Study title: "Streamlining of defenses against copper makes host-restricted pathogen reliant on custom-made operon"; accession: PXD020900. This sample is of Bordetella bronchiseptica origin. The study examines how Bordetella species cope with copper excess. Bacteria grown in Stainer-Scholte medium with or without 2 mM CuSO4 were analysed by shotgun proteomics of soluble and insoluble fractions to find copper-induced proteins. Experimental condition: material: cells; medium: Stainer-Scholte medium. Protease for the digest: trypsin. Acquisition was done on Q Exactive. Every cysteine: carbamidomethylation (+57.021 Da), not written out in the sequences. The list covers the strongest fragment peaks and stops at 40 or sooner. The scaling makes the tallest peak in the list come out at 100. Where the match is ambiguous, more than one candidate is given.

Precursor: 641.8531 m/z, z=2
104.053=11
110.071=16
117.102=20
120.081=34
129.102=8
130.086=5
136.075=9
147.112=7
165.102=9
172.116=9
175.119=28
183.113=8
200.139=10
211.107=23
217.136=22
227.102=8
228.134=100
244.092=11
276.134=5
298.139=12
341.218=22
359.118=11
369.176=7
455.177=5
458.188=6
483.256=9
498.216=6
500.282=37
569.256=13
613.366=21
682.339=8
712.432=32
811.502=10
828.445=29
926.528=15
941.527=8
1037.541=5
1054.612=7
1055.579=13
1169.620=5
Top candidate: INEDVVIPLDR, probability 99%
Modifications: none | Molecular formula: C56H95N15O19 | Error: -0.9 ppm | Matched intensity: 54% | Bond coverage: 8 of 10 | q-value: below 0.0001 | Protein match: PF12447 family protein (L490_4310, A0ABR4RJ94) | Neutral mass: 1281.692 Da
Interpreted peaks:
  175.119 y1
  200.139 a2
  211.107 b2-NH3
  228.134 b2
  244.092 internal NE
  359.118 internal NED
  455.177 b4-NH3
  458.188 internal NEDV
  483.256 y4-NH3
  500.282 y4
  613.366 y5
  712.432 y6
  811.502 y7
  926.528 y8
  1055.579 y9
  1169.620 y10
Probable second peptide in the scan: VQILPEAAEAIK, 2+, precursor 641.37. Ions: y1 147.112, b3 341.218, y8 828.445, y9 941.527, y10 1054.612